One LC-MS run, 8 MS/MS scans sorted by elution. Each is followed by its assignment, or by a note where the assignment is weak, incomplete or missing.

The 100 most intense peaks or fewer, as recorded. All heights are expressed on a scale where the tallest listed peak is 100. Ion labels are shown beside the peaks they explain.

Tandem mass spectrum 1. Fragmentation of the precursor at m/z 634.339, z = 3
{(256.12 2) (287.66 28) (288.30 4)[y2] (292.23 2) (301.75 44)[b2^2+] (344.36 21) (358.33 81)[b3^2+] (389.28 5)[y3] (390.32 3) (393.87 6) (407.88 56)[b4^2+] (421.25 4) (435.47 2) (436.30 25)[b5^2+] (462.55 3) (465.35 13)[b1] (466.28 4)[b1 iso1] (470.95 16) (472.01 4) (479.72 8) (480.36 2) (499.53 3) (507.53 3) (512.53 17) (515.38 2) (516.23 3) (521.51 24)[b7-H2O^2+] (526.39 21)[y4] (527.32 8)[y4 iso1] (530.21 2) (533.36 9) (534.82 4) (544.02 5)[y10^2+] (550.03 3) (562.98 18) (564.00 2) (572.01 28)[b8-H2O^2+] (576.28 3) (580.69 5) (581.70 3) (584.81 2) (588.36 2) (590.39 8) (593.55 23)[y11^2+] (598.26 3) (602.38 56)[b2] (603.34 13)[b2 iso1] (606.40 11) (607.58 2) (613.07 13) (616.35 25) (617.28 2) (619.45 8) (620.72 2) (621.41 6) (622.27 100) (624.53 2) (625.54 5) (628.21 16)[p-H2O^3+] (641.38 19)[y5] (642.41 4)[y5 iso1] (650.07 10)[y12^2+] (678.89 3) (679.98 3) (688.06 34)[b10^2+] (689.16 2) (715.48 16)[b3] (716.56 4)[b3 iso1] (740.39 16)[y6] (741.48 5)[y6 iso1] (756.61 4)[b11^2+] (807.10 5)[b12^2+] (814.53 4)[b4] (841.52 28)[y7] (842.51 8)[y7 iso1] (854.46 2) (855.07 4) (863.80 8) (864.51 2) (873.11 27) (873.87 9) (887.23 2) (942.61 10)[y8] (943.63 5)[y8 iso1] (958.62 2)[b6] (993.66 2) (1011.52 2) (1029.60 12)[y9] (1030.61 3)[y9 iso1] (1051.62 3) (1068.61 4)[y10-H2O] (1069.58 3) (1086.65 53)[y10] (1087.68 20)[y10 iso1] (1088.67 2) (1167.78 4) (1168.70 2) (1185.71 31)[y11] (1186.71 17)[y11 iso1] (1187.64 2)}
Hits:
1. (+304.21)-C(+57.02)HIVGSTTVDHTLR picked at isotope +1 - 99%
Chemical formula: C74[13C]7H135N23[15N]2O25S | Monoisotopic mass: 1898.9957 Da | Explained intensity: 62% | Stretches of unproven order: L13-R14

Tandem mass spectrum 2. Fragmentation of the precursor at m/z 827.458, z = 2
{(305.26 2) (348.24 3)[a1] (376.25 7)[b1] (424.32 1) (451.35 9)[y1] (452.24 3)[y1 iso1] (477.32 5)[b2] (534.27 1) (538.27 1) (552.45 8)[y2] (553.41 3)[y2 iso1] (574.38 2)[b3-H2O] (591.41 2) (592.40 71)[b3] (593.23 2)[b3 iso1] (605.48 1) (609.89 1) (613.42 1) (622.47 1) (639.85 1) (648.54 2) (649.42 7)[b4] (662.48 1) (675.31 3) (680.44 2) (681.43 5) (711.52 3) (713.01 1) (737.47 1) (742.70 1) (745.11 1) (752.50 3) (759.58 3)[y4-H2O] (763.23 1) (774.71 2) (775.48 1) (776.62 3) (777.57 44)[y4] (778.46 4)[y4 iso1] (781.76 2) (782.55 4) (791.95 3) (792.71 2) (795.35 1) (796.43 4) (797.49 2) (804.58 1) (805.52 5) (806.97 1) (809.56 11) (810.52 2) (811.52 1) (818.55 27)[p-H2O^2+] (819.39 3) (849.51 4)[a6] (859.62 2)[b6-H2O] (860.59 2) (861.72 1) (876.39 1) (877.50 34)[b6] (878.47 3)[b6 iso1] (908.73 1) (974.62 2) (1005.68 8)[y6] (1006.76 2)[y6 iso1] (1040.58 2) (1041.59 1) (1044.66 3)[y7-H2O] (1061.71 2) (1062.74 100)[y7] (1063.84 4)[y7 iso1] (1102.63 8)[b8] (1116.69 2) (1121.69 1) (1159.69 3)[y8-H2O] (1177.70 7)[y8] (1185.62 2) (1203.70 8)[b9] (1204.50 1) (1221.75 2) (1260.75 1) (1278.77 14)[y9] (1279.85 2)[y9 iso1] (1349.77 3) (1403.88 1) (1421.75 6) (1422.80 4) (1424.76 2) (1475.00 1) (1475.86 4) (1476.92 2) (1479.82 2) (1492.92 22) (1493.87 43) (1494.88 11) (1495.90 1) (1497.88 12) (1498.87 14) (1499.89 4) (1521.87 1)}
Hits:
1. (+304.21)-ATDGPMPQTK(+304.21) - 99%
Chemical formula: C59[13C]14H122N14[15N]4O22S | Monoisotopic mass: 1652.9053 Da | Explained intensity: 63% | Stretches of unproven order: P5-M6, P7-Q8

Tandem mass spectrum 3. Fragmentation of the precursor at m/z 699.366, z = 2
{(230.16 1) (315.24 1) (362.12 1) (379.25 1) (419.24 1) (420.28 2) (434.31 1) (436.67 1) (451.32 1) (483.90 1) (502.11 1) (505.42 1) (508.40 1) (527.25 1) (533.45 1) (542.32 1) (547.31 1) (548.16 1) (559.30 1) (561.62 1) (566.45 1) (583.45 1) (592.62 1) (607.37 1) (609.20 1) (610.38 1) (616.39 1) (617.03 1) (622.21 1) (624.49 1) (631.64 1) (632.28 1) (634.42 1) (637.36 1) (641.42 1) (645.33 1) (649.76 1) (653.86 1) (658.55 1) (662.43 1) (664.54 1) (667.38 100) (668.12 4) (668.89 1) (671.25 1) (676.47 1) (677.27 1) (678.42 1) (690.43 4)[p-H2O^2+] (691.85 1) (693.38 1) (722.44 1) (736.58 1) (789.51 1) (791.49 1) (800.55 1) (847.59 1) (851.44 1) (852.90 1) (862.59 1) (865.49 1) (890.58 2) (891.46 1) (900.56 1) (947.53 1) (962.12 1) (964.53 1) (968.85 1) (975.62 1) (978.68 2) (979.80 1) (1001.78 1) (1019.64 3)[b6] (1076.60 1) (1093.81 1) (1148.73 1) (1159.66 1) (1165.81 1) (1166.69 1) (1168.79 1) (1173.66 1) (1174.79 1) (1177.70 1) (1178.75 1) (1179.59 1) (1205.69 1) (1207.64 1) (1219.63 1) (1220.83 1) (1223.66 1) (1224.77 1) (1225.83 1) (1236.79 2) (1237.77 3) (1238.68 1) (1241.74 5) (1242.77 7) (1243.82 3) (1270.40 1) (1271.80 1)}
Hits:
1. (+304.21)-ELELTEGM(+15.99)R - 80%

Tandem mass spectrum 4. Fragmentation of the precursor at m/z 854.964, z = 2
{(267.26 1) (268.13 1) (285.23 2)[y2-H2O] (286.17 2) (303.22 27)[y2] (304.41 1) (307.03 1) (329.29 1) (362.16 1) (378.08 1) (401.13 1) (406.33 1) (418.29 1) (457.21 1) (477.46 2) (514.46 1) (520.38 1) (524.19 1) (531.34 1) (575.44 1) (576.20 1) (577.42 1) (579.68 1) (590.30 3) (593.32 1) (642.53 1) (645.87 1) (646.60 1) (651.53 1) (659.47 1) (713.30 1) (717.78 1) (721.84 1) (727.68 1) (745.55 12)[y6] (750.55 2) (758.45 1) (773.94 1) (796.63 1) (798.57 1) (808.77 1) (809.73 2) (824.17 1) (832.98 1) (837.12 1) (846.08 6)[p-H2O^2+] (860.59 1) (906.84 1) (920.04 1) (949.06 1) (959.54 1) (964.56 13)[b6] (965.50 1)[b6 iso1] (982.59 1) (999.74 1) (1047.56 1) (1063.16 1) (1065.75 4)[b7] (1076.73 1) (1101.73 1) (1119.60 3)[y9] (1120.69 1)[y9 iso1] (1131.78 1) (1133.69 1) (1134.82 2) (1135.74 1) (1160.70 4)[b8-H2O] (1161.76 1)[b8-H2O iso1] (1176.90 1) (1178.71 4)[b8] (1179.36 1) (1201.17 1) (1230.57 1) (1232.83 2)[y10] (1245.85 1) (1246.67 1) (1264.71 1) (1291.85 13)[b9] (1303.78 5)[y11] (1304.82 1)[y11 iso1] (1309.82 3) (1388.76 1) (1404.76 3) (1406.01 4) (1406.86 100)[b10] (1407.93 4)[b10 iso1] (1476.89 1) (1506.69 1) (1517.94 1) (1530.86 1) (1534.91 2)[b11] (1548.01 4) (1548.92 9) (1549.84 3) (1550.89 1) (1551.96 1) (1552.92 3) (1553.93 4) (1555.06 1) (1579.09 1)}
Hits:
1. (+304.21)-TALC(+57.02)VDTIIN(+0.98)QR - 99%
Chemical formula: C66[13C]7H126N18[15N]2O24S | Monoisotopic mass: 1707.9150 Da | Explained intensity: 70% | Stretches of unproven order: C4-D6

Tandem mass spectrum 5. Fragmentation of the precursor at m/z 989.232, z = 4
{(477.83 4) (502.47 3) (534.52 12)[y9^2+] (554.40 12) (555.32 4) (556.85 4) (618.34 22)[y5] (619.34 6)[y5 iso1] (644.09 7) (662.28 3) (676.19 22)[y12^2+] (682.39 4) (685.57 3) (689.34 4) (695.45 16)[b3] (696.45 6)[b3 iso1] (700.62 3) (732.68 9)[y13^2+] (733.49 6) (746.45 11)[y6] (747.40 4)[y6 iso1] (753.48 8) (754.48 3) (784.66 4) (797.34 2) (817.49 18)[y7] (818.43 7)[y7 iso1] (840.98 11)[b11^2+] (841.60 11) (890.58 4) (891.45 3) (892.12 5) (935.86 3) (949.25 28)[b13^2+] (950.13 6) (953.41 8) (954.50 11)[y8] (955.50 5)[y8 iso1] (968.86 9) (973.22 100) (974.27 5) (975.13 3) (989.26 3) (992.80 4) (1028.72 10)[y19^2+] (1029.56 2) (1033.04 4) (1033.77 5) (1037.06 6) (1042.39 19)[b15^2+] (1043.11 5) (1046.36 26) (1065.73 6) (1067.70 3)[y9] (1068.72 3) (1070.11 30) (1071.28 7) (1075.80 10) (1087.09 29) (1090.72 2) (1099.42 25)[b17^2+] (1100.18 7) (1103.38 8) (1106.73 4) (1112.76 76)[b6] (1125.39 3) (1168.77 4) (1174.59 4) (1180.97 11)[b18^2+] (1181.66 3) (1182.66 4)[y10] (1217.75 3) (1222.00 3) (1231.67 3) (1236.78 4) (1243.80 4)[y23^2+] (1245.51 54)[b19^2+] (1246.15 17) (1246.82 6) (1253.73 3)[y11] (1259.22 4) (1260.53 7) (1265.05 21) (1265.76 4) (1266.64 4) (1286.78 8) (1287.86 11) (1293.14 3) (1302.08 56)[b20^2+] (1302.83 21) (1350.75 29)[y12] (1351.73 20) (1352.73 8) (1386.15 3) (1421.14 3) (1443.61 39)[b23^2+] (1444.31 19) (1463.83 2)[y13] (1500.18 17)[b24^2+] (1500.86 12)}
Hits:
1. (+304.21)-QFN(+0.98)NFRPC(+57.02)PTITDSVGGYELPADLHAQPAM(+15.99)QR picked at isotope +2 - 70%
2. (+304.21)-Q(+0.98)FNNFRPC(+57.02)PTITDSVGGYELPADLHAQPAM(+15.99)QR picked at isotope +2 - 10%
3. (+304.21)-QFNN(+0.98)FRPC(+57.02)PTITDSVGGYELPADLHAQPAM(+15.99)QR picked at isotope +2 - 10%

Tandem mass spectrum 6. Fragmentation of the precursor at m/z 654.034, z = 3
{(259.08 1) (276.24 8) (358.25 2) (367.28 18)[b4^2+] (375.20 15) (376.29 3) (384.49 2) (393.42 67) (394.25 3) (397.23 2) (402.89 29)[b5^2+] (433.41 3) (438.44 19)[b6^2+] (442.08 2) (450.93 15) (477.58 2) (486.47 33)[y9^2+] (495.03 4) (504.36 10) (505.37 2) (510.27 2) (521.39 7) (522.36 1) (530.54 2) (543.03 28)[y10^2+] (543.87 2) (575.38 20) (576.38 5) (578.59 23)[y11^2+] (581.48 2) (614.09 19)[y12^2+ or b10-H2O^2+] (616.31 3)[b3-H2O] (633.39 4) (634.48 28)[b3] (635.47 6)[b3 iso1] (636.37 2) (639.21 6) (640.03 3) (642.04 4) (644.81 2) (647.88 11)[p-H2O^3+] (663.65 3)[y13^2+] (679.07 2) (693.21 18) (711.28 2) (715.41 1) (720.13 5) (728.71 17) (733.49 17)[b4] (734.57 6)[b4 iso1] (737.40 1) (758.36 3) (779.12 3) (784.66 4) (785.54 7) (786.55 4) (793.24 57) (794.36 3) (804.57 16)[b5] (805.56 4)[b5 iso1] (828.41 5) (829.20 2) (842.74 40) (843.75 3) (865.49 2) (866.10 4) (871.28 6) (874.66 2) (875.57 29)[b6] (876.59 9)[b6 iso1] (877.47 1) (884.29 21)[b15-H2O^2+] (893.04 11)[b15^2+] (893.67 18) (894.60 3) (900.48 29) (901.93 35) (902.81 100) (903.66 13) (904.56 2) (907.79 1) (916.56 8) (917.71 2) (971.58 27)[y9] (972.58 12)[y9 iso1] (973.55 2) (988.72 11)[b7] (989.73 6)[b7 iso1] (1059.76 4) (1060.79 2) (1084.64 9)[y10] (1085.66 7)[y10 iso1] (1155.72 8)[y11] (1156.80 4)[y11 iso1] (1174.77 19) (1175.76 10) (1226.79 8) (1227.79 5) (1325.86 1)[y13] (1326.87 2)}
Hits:
1. (+304.21)-DDVVAAIGAQNLVDVR picked at isotope +1 - 50%
2. (+304.21)-DDVVAAIGSLNLVDVR - 10%

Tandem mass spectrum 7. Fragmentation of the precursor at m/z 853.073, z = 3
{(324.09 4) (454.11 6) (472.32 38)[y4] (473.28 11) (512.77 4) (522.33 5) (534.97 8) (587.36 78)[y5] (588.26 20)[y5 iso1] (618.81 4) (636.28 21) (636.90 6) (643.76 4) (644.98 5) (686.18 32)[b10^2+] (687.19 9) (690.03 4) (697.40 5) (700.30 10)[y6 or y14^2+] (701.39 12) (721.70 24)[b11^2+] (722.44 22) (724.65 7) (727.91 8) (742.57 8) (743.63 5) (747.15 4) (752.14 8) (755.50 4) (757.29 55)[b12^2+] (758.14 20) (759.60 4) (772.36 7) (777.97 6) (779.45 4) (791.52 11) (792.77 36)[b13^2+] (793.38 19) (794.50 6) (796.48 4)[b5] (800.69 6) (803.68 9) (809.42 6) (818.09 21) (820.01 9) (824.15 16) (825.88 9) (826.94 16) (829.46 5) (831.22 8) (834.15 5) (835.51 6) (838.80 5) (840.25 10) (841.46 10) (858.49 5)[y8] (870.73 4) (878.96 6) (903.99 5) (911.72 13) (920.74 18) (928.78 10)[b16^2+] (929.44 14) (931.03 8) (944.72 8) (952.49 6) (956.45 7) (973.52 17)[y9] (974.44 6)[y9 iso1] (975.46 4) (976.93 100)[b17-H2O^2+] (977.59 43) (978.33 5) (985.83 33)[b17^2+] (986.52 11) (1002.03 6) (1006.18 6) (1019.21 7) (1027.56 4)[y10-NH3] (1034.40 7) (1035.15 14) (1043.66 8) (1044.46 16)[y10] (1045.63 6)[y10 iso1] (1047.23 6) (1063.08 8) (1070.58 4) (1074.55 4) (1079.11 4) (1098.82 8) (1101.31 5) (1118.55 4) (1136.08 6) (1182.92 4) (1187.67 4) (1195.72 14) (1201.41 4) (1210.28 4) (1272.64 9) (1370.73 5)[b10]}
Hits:
1. (+304.21)-DASM(+15.99)AMC(+57.02)ALVAAADGTIDPAER picked at isotope +1 - 75%
2. (+304.21)-DASMAM(+15.99)C(+57.02)ALVAAADGTIDPAER picked at isotope +1 - 15%

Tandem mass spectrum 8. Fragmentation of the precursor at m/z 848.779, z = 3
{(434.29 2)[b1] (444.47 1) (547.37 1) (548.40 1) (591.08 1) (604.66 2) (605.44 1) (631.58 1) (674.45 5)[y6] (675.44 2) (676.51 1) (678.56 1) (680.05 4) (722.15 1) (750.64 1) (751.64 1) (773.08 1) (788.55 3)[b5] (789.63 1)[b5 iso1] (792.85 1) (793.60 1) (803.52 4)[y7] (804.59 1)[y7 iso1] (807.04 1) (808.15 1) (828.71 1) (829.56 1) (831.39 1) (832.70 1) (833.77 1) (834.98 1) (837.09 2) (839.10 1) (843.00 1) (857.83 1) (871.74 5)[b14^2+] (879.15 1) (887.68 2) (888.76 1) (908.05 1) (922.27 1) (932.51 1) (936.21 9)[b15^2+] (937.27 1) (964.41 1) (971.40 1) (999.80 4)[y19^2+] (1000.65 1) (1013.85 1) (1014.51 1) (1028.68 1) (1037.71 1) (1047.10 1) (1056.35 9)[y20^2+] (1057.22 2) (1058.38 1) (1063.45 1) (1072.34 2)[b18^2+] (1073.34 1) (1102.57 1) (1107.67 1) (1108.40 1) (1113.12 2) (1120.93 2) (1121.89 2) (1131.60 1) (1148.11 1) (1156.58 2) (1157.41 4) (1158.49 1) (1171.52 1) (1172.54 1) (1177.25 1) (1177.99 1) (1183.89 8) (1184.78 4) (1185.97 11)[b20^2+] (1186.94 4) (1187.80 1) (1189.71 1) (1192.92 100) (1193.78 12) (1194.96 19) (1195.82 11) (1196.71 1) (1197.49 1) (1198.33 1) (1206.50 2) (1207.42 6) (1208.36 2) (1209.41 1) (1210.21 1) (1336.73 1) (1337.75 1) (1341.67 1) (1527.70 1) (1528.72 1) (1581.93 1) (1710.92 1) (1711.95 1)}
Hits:
1. (+304.21)-EIGAIVLGEFSGIEEGQSVQR with a sodium ion in place of a proton (+21.982 Da) (unlocalised) - 40%

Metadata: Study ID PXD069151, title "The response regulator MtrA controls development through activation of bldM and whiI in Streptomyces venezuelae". Sample organism: Streptomyces venezuelae. Experimental condition: strain: NRRL B-65442; material: mycelium from agar colonies; time: 5 days; mixed channels: wild type and mtrA deletion, each on MYM agar and R2YE agar; genome: NZ_CP018074.1. Cleaved with trypsin. Fragmentation was carried out by CID, with Orbitrap Eclipse as the instrument. MS2 resolution: low (0.5 m/z tolerance).